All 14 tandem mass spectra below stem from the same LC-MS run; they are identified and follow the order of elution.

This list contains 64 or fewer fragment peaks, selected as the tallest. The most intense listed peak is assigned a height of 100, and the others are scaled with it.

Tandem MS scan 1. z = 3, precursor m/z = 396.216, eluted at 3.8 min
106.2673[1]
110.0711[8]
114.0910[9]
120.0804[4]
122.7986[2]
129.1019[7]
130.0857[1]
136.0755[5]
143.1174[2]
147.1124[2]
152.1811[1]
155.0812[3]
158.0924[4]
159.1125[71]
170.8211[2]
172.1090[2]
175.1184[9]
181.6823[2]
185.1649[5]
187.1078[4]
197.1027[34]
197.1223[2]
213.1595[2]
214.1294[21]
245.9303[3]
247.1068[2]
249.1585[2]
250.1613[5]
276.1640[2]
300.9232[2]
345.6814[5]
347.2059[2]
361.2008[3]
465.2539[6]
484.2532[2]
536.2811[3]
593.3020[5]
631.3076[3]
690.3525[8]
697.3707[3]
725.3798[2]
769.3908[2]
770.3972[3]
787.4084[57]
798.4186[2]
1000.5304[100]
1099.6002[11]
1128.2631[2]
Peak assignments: 175.12 = y(1)+ +R, 276.16 = y(2)+ +T, 536.28 = y(4)+ +PY, 593.30 = y(5)+ +G, 690.35 = y(6)+ +P, 345.68 = y(6)++, 787.41 = y(7)+ +P, 1000.53 = y(9)+ +GR, 1099.60 = y(10)+ +V, 187.11 = b(2)+ +SV, 158.09 = y(1)-NH3+, 769.39 = y(7)-H2O+, 159.11 = a(2)+, 155.08 = int(PG), 214.13 = int(GR), 136.08 = imm(Y)
Peptide: SVGRPPGPYTR
P(correct): 0.99
Modified residues: none
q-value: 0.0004
Residues whose order the peaks leave open: G3-R4, P8-Y9

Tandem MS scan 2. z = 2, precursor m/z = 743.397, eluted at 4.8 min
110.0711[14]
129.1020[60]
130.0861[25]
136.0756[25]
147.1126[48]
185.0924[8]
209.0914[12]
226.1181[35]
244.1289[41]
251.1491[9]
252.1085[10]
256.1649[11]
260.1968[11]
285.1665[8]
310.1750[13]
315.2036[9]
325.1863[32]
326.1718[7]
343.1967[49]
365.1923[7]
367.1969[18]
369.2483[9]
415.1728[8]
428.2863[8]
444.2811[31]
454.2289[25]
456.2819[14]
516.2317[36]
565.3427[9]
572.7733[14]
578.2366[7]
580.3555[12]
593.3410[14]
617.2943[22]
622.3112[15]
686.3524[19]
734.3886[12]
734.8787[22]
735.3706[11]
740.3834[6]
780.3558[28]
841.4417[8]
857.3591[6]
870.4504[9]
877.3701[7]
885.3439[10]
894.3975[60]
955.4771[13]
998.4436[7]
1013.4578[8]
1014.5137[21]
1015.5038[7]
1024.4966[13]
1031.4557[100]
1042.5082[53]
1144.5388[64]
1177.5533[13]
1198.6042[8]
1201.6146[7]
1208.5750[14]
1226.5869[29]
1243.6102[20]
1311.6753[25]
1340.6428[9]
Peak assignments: 147.11 = y(1)+ +K, 260.20 = y(2)+ +I, 444.28 = y(4)+ +PS, 1201.61 = y(12)+, 285.17 = b(2)+ +RQ, 580.36 = b(5)+ +PVV, 740.38 = b(6)+ +C[Carbamidomethyl], 841.44 = b(7)+ +T, 955.48 = b(9)+ +GG, 1042.51 = b(10)+ +S, 1226.59 = b(12)+ +PS, 129.10 = y(1)-H2O+, 130.09 = y(1)-NH3+, 1311.68 = y(13)-H2O+, 365.19 = b(3)-NH3+, 1024.50 = b(10)-H2O+, 1208.58 = b(12)-H2O+, 1014.51 = a(10)+, 1198.60 = a(12)+, 734.39 = p-H2O++, 734.88 = p-NH3++, 325.19 = int(QPV)
Peptide: RQPVVC[Carbamidomethyl]TGGSPSIK
P(correct): 0.99
Modified residues: carbamidomethylation on C6
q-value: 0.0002
Residues whose order the peaks leave open: R1-Q2, P3-V5, P11-S12

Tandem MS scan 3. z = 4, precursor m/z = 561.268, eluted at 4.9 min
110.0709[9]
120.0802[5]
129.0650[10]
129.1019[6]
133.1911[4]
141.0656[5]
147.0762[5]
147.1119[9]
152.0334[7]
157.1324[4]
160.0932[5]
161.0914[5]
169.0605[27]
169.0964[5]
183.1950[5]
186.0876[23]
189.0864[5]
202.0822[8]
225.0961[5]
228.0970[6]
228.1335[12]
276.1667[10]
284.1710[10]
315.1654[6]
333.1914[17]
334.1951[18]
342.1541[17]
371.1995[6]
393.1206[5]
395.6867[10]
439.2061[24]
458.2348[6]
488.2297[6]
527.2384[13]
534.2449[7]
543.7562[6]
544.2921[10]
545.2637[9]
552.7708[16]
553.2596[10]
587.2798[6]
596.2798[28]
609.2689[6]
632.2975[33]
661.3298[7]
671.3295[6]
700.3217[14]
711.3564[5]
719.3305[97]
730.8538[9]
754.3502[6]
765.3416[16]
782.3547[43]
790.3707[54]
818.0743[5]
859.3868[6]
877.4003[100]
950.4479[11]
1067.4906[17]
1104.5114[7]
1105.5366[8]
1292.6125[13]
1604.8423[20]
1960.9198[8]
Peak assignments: 147.11 = y(1)+ +K, 284.17 = y(2)+ +H, 371.20 = y(3)+ +S, 458.23 = y(4)+ +S, 545.26 = y(5)+ +S, 632.30 = y(6)+ +S, 719.33 = y(7)+ +S, 790.37 = y(8)+ +A, 395.69 = y(8)++, 877.40 = y(9)+ +S, 439.21 = y(9)++, 1104.51 = y(12)+ +GGL, 552.77 = y(12)++, 596.28 = y(13)++ +S, 1292.61 = y(14)+ +T, 730.85 = y(16)++ +PA, 186.09 = b(2)+ +GQ, 527.24 = b(5)+ +GFH, 782.35 = b(8)+ +PSA, 950.45 = b(10)+ +PA, 129.10 = y(1)-H2O+, 859.39 = y(9)-H2O+, 543.76 = y(12)-H2O++, 587.28 = y(13)-H2O++, 169.06 = b(2)-NH3+, 225.10 = b(3)-H2O+, 765.34 = b(8)-NH3+, 161.09 = int(TS-CO), 169.10 = int(AP), 189.09 = int(TS), 202.08 = int(SGG), 228.13 = int(GGL), 315.17 = int(SGGL), 342.15 = int(GFH), 110.07 = imm(H), 120.08 = imm(F)
Peptide: GQGFHPSAPATSGGLSASSSSSHK
P(correct): 0.99
Modified residues: none
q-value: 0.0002
Residues whose order the peaks leave open: G1-Q2, G3-H5, P6-A8, P9-A10, G13-L15

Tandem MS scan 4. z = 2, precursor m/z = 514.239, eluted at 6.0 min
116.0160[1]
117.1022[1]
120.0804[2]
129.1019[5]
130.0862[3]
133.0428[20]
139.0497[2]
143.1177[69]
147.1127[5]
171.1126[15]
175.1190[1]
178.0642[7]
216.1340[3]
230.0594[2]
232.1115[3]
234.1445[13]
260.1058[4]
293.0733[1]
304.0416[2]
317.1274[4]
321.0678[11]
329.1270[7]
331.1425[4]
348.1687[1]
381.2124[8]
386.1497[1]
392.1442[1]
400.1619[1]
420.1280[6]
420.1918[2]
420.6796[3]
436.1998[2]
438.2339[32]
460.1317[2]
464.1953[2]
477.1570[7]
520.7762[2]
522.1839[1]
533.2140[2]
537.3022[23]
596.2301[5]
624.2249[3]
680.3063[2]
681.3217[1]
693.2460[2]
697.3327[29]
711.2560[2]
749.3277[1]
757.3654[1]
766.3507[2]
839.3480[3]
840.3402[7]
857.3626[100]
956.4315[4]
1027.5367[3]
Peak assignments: 147.11 = y(1)+ +K, 234.14 = y(2)+ +S, 381.21 = y(3)+ +F, 438.23 = y(4)+ +G, 537.30 = y(5)+ +V, 697.33 = y(6)+ +C[Carbamidomethyl], 857.36 = y(7)+ +C[Carbamidomethyl], 956.43 = y(8)+ +V, 171.11 = b(2)+ +AV, 331.14 = b(3)+ +C[Carbamidomethyl], 129.10 = y(1)-H2O+, 130.09 = y(1)-NH3+, 216.13 = y(2)-H2O+, 680.31 = y(6)-NH3+, 839.35 = y(7)-H2O+, 840.34 = y(7)-NH3+, 143.12 = a(2)+, 232.11 = int(VC[Carbamidomethyl]-CO), 260.11 = int(VC[Carbamidomethyl]), 293.07 = int(C[Carbamidomethyl]C[Carbamidomethyl]-CO), 317.13 = int(C[Carbamidomethyl]VG), 321.07 = int(C[Carbamidomethyl]C[Carbamidomethyl]), 464.20 = int(C[Carbamidomethyl]VGF), 477.16 = int(C[Carbamidomethyl]C[Carbamidomethyl]VG), 120.08 = imm(F), 133.04 = imm(C(cam))
Peptide: AVC[Carbamidomethyl]C[Carbamidomethyl]VGFSK
P(correct): 0.99
Modified residues: carbamidomethylation on C3 and carbamidomethylation on C4
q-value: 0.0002
Residues whose order the peaks leave open: none

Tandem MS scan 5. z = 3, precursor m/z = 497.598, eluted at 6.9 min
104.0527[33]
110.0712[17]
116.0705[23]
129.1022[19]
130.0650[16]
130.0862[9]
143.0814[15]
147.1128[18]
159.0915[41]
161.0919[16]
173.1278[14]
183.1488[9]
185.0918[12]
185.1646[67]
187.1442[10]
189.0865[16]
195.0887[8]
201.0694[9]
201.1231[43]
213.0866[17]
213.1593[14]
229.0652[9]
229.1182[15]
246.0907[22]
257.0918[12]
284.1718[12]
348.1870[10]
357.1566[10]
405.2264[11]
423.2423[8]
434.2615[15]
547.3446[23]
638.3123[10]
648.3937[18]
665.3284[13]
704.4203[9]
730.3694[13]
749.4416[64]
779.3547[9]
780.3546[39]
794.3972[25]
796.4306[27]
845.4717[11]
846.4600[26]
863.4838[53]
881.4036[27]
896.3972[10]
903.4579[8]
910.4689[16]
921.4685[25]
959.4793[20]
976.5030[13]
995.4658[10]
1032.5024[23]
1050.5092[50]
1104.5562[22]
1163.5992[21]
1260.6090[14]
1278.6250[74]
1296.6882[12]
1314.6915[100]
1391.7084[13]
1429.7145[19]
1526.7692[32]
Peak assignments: 147.11 = y(1)+ +K, 284.17 = y(2)+ +H, 704.42 = y(6)+, 921.47 = y(8)+ +GC[Carbamidomethyl], 1050.51 = y(9)+ +E, 1163.60 = y(10)+ +I, 1278.63 = y(11)+ +D, 1391.71 = y(12)+ +I, 213.16 = b(2)+ +VI, 995.47 = b(9)+, 129.10 = y(1)-H2O+, 130.09 = y(1)-NH3+, 1032.50 = y(9)-H2O+, 1260.61 = y(11)-H2O+, 185.16 = a(2)+, 110.07 = imm(H)
Peptide: VIDIEGC[Carbamidomethyl]AHIVHK
P(correct): 0.99
Modified residues: carbamidomethylation on C7
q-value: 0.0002
Residues whose order the peaks leave open: G6-C7, A8-H9, I10-V11
Apparently also in the isolation window: STWSPDPIGHNPTHLSNK/4 at m/z 497.75, with 189.09 = b(2)+, 348.19 = y(3)+, 796.43 = y(7)+, 910.47 = y(8)+, 1104.56 = y(10)+, 1314.69 = y(12)+, 1429.71 = y(13)+, 1526.77 = y(14)+

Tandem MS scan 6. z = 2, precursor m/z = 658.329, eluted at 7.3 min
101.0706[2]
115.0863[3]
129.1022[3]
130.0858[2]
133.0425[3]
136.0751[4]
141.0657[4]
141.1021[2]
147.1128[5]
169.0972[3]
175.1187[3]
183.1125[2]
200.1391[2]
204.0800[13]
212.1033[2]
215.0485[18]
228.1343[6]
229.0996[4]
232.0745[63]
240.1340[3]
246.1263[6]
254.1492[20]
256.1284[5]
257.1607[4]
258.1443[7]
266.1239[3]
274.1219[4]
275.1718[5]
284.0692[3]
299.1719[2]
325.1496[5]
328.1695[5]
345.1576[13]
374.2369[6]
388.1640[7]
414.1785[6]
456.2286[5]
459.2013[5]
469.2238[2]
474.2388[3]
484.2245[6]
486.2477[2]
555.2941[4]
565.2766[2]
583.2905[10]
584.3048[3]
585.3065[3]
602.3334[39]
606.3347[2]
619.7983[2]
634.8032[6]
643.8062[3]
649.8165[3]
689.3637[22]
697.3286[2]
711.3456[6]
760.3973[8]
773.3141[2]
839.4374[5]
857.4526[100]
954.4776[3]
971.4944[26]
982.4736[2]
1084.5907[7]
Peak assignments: 147.11 = y(1)+ +K, 275.17 = y(2)+ +Q, 374.24 = y(3)+ +V, 602.33 = y(5)+ +PM, 689.36 = y(6)+ +S, 760.40 = y(7)+ +A, 857.45 = y(8)+ +P, 971.49 = y(9)+ +N, 486.25 = y(9)++, 1084.59 = y(10)+ +L, 232.07 = b(2)+ +AC[Carbamidomethyl], 345.16 = b(3)+ +L, 459.20 = b(4)+ +N, 129.10 = y(1)-H2O+, 130.09 = y(1)-NH3+, 257.16 = y(2)-H2O+, 258.14 = y(2)-NH3+, 585.31 = y(5)-NH3+, 839.44 = y(8)-H2O+, 954.48 = y(9)-NH3+, 204.08 = a(2)+, 649.82 = p-NH3++, 141.10 = int(PA-CO), 169.10 = int(PA), 200.14 = int(LN-CO), 212.10 = int(NP), 228.13 = int(LN), 229.10 = int(PM), 246.13 = int(C[Carbamidomethyl]L-CO), 256.13 = int(PAS), 274.12 = int(C[Carbamidomethyl]L), 328.17 = int(PMV), 388.16 = int(C[Carbamidomethyl]LN), 456.23 = int(PMVQ), 484.22 = int(PASPM), 583.29 = int(PASPMV), 101.07 = imm(Q), 133.04 = imm(C(cam))
Peptide: AC[Carbamidomethyl]LNPASPMVQK
P(correct): 0.99
Modified residues: carbamidomethylation on C2
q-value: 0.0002
Residues whose order the peaks leave open: A1-C2, P8-M9

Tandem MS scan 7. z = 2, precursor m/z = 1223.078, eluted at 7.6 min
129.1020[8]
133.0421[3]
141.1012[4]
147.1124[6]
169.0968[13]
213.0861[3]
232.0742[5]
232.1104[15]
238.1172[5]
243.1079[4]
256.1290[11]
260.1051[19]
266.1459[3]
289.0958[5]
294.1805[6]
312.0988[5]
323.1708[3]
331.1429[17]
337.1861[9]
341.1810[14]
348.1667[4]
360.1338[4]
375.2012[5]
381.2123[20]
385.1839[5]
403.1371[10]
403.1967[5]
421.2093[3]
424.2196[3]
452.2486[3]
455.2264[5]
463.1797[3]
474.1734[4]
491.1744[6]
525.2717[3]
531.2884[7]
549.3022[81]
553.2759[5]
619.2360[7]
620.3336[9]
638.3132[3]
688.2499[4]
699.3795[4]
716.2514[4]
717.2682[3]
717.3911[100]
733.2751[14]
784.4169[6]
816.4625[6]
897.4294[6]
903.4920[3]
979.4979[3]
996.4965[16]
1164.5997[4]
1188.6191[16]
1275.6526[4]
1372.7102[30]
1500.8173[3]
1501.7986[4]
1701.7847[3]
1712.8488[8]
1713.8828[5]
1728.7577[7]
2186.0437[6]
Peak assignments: 147.11 = y(1)+ +K, 294.18 = y(2)+ +F, 381.21 = y(3)+ +S, 452.25 = y(4)+ +A, 549.30 = y(5)+ +P, 620.33 = y(6)+ +A, 717.39 = y(7)+ +P, 816.46 = y(8)+ +V, 903.49 = y(9)+ +S, 1188.62 = y(12)+ +PST, 1275.65 = y(13)+ +S, 1372.71 = y(14)+ +P, 1500.82 = y(15)+ +K, 2186.04 = y(21)+, 260.11 = b(2)+ +C[Carbamidomethyl]V, 331.14 = b(3)+ +A, 491.17 = b(4)+ +C[Carbamidomethyl], 619.24 = b(5)+ +Q, 733.28 = b(6)+ +N, 1728.76 = b(16)+, 129.10 = y(1)-H2O+, 531.29 = y(5)-H2O+, 699.38 = y(7)-H2O+, 716.25 = b(6)-NH3+, 133.04 = a(1)+, 232.11 = a(2)+, 463.18 = a(4)+, 141.10 = int(PA-CO), 169.10 = int(PA), 213.09 = int(PD), 232.07 = int(AC[Carbamidomethyl]), 238.12 = int(PAS-H2O), 243.11 = int(QN), 256.13 = int(PAS), 289.10 = int(C[Carbamidomethyl]Q), 337.19 = int(PAPA), 341.18 = int(PDK), 360.13 = int(AC[Carbamidomethyl]Q), 403.14 = int(C[Carbamidomethyl]QN), 403.20 = int(PASF), 424.22 = int(PAPAS), 455.23 = int(NPDK), 474.17 = int(AC[Carbamidomethyl]QN)
Peptide: C[Carbamidomethyl]VAC[Carbamidomethyl]QNPDKPSPSTSVPAPASFK
P(correct): 0.99
Modified residues: carbamidomethylation on C1 and carbamidomethylation on C4
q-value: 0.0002
Residues whose order the peaks leave open: C1-V2, P7-D8, P12-T14

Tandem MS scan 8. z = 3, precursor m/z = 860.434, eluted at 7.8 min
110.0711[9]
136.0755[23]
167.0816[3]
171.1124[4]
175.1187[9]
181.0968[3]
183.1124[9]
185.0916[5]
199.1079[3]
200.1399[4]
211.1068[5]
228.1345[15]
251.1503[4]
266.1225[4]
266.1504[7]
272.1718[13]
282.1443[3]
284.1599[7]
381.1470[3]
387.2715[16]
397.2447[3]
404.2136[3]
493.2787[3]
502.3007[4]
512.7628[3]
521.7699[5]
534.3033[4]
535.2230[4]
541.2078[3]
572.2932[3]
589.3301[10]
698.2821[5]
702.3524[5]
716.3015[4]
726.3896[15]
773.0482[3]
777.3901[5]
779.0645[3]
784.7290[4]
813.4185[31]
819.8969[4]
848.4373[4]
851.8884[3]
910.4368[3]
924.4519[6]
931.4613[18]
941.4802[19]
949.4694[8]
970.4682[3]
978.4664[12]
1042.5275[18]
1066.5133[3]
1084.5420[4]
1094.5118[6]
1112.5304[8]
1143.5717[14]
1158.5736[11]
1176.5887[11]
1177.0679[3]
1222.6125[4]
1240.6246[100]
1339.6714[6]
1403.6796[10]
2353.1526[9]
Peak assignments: 175.12 = y(1)+ +R, 387.27 = y(3)+ +LV, 502.30 = y(4)+ +D, 589.33 = y(5)+ +S, 726.39 = y(6)+ +H, 813.42 = y(7)+ +S, 941.48 = y(8)+ +Q, 1042.53 = y(9)+ +T, 521.77 = y(9)++, 1143.57 = y(10)+ +T, 572.29 = y(10)++, 1240.62 = y(11)+ +P, 1403.68 = y(12)+ +Y, 702.35 = y(12)++, 978.47 = y(17)++, 1084.54 = y(19)++ +VI, 784.73 = y(21)+++ +PS, 228.13 = b(2)+ +LN, 1176.59 = b(11)+, 1339.67 = b(12)+ +Y, 819.90 = b(15)++ +PTT, 924.45 = y(8)-NH3+, 512.76 = y(9)-H2O++, 1222.61 = y(11)-H2O+, 211.11 = b(2)-NH3+, 493.28 = b(5)-H2O+, 1158.57 = b(11)-H2O+, 200.14 = a(2)+, 167.08 = int(PS-H2O), 171.11 = int(PT-CO), 181.10 = int(PT-H2O), 185.09 = int(PS), 199.11 = int(PT), 251.15 = int(IH), 266.12 = int(HQ), 266.15 = int(PSV-H2O), 284.16 = int(PSV), 397.24 = int(PSVI), 534.30 = int(PSVIH), 110.07 = imm(H), 136.08 = imm(Y)
Peptide: LNPSVIHQDATYPTTQSHSDLVR
P(correct): 0.99
Modified residues: none
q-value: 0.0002
Residues whose order the peaks leave open: L1-N2, P3-S4, V5-I6, H7-T11, L21-V22

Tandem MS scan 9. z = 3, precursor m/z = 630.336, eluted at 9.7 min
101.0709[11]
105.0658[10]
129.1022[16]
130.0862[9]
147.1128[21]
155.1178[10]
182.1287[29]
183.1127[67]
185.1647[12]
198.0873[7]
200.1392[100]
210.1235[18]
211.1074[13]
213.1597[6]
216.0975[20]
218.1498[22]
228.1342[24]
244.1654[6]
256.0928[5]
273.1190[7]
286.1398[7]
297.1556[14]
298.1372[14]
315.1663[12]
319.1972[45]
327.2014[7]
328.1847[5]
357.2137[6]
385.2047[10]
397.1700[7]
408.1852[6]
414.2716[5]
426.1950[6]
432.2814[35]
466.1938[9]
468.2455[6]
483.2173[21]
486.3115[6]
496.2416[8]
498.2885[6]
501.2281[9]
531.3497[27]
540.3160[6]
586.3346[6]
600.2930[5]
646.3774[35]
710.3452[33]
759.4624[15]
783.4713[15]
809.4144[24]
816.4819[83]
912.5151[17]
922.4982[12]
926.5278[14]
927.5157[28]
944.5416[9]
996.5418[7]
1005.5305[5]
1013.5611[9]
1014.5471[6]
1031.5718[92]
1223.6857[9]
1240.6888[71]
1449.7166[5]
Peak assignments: 147.11 = y(1)+ +K, 244.17 = y(2)+ +P, 783.47 = y(8)+, 1449.72 = y(14)+, 213.16 = b(2)+ +IV, 327.20 = b(3)+ +N, 129.10 = y(1)-H2O+, 130.09 = y(1)-NH3+, 185.16 = a(2)+
Peptide: IVNIFNGTSC[Carbamidomethyl]PSLGGKPK
P(correct): 0.90
Modified residues: carbamidomethylation on C10
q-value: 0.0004
Residues whose order the peaks leave open: I1-V2, F5-C10, P11-K16

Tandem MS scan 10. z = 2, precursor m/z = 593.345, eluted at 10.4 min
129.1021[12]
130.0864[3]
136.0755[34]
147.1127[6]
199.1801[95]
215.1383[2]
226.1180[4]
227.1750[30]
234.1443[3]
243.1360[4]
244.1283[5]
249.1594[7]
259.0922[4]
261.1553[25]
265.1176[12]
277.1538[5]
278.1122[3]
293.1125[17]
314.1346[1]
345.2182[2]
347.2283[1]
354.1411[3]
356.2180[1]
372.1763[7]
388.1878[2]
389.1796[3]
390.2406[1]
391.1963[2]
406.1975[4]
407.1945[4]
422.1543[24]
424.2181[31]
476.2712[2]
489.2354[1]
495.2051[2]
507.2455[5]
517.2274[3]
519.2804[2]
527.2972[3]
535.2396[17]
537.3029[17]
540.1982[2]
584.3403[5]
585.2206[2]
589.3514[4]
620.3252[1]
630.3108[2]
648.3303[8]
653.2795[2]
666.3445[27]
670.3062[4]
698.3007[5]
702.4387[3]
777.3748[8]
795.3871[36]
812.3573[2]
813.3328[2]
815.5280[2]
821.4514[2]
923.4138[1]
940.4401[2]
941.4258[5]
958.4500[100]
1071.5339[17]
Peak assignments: 147.11 = y(1)+ +K, 234.14 = y(2)+ +S, 347.23 = y(3)+ +I, 476.27 = y(4)+ +E, 589.35 = y(5)+ +L, 702.44 = y(6)+ +I, 815.53 = y(7)+ +L, 129.10 = y(1)-H2O+, 130.09 = y(1)-NH3+, 354.14 = b(3)-NH3+, 821.45 = b(7)-H2O+, 584.34 = p-H2O++
Peptide: QNQLILEISK
P(correct): 0.90
Modified residues: none
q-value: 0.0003
Residues whose order the peaks leave open: Q1-Q3

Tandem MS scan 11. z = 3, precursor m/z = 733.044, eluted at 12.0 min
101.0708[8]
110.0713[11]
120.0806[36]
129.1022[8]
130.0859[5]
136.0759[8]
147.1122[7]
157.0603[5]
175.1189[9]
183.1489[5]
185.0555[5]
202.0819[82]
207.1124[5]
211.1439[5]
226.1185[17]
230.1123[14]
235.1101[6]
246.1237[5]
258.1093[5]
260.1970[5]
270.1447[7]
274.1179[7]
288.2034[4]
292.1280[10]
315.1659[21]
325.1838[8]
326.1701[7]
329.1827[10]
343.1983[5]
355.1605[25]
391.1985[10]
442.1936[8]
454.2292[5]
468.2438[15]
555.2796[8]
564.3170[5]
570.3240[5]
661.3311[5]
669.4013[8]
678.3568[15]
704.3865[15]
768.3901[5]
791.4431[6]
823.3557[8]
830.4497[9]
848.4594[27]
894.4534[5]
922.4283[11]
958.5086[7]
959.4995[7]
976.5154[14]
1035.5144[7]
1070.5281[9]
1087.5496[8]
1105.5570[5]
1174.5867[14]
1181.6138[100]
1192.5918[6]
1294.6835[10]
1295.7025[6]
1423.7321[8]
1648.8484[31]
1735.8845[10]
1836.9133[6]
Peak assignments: 147.11 = y(1)+ +K, 260.20 = y(2)+ +L, 704.39 = y(6)+, 1181.61 = y(11)+, 1294.68 = y(12)+ +L, 1423.73 = y(13)+ +E, 1648.85 = y(15)+ +PQ, 1735.88 = y(16)+ +S, 202.08 = b(2)+ +SN, 315.17 = b(3)+ +I, 129.10 = y(1)-H2O+, 130.09 = y(1)-NH3+, 185.06 = b(2)-NH3+, 183.15 = int(LP-CO), 211.14 = int(LP), 226.12 = int(PQ), 230.11 = int(QE-CO), 258.11 = int(QE), 355.16 = int(PQE), 442.19 = int(SPQE), 468.24 = int(PQEL), 101.07 = imm(Q), 110.07 = imm(H), 120.08 = imm(F)
Peptide: SNIFSPQELPGSHVTEDVLK
P(correct): 0.99
Modified residues: none
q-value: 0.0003
Residues whose order the peaks leave open: S1-N2, P6-Q7, P10-V14, T15-V18

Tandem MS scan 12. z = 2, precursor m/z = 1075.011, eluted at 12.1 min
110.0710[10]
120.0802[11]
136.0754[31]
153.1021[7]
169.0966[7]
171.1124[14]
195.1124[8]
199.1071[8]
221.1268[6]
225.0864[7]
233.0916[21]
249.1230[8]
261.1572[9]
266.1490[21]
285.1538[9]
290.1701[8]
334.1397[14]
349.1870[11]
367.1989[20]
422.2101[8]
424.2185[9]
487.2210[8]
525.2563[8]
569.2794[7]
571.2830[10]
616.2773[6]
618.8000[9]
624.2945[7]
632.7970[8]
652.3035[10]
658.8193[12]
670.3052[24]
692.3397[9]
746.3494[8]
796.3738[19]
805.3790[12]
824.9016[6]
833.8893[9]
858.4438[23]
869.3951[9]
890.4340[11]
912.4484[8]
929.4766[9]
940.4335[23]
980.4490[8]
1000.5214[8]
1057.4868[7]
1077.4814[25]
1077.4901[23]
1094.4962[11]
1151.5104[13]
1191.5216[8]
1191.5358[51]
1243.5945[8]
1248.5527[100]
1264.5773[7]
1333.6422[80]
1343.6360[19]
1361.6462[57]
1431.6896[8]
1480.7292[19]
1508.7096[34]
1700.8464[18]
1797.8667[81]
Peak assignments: 290.17 = y(3)+ +TGL, 858.44 = y(8)+, 929.48 = y(9)+ +A, 1000.52 = y(10)+ +A, 1243.59 = y(12)+ +DQ, 1431.69 = y(14)+ +ST, 1700.85 = y(17)+ +PAT, 1797.87 = y(18)+ +P, 805.38 = b(8)+, 171.11 = y(2)-H2O+, 912.45 = y(9)-NH3+, 890.43 = y(18)-H2O++, 233.09 = b(2)-H2O+, 334.14 = b(3)-H2O+, 266.15 = int(PPA), 285.15 = int(NGL), 367.20 = int(TPPA), 422.21 = int(HNGL), 110.07 = imm(H), 120.08 = imm(F), 136.08 = imm(Y)
Peptide: YSTPPATSTDQAAHNGLFTGL
P(correct): 0.90
Modified residues: none
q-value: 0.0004
Residues whose order the peaks leave open: Y1-T3, P5-T7, D10-Q11, H14-F18, T19-L21

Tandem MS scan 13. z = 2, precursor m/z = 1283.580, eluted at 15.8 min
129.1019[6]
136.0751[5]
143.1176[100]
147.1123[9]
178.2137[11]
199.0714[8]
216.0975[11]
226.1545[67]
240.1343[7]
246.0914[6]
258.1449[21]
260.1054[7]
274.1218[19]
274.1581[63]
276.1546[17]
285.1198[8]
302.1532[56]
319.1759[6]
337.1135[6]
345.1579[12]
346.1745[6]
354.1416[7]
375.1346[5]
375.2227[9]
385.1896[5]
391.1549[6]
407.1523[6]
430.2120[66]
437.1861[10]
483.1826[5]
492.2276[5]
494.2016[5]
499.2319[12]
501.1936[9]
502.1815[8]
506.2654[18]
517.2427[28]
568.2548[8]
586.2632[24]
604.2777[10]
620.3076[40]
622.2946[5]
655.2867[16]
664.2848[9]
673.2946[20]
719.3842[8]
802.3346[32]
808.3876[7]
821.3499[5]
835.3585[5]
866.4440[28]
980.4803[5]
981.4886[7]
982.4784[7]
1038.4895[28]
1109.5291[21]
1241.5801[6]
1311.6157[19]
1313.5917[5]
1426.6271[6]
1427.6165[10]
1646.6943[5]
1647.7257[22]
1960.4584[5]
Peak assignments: 147.11 = y(1)+ +K, 276.15 = y(2)+ +E, 375.22 = y(3)+ +V, 506.27 = y(4)+ +M, 620.31 = y(5)+ +N, 719.38 = y(6)+ +V, 866.44 = y(7)+ +F, 1038.49 = y(9)+ +GD, 1647.73 = y(14)+, 129.10 = y(1)-H2O+, 258.14 = y(2)-H2O+, 345.16 = int(VNM), 407.15 = int(GYDA), 492.23 = int(FVNM), 136.08 = imm(Y)
Peptide: IMQSSSEVGYDAM[Oxidation]LGDFVNMVEK
P(correct): 0.85
Modified residues: oxidation on M13
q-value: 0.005
Residues whose order the peaks leave open: I1-G9, Y10-L14, G15-D16

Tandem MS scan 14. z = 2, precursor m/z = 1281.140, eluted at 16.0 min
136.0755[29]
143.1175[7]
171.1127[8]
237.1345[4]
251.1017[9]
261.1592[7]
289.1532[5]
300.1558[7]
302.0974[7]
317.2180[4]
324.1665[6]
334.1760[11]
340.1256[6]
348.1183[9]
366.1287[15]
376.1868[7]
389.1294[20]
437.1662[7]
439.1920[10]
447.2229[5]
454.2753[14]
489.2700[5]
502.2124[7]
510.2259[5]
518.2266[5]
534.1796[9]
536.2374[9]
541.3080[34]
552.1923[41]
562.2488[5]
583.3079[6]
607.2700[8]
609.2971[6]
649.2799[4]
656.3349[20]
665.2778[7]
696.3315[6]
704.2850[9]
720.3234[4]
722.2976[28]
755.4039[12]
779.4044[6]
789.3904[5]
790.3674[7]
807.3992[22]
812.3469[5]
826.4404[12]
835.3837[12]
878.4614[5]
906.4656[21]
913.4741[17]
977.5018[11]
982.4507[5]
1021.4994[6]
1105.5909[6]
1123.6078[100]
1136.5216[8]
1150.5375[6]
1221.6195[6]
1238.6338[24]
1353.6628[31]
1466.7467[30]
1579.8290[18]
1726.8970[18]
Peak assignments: 317.22 = y(3)+ +VAK, 454.28 = y(4)+ +H, 541.31 = y(5)+ +S, 656.33 = y(6)+ +D, 755.40 = y(7)+ +V, 826.44 = y(8)+ +A, 913.47 = y(9)+ +S, 1123.61 = y(11)+ +PL, 1238.63 = y(12)+ +D, 1353.66 = y(13)+ +D, 1466.75 = y(14)+ +L, 1579.83 = y(15)+ +L, 1726.90 = y(16)+ +F, 171.11 = b(2)+ +AV, 334.18 = b(3)+ +Y, 536.24 = b(5)+ +SD, 607.27 = b(6)+ +A, 722.30 = b(7)+ +D, 835.38 = b(8)+ +I, 982.45 = b(9)+ +F, 1105.59 = y(11)-H2O+, 1221.62 = y(12)-NH3+, 518.23 = b(5)-H2O+, 704.29 = b(7)-H2O+, 143.12 = a(2)+, 237.13 = int(HV), 251.10 = int(YS), 261.16 = int(IF), 300.16 = int(ADI), 302.10 = int(DAD), 324.17 = int(SHV), 340.13 = int(DSH), 348.12 = int(YSD-H2O), 366.13 = int(YSD), 376.19 = int(DIF), 389.13 = int(SDAD), 437.17 = int(YSDA), 439.19 = int(VDSH), 447.22 = int(ADIF), 489.27 = int(DIFL), 583.31 = int(PLSAVD), 136.08 = imm(Y)
Peptide: AVYSDADIFLLDDPLSAVDSHVAK
P(correct): 0.99
Modified residues: none
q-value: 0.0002
Residues whose order the peaks leave open: A1-V2, S4-D5, P14-L15, V22-K24

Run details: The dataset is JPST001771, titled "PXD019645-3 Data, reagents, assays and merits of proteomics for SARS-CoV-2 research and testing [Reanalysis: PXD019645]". The peptides come from proteins digested with trypsin. The data come from Orbitrap Fusion Lumos.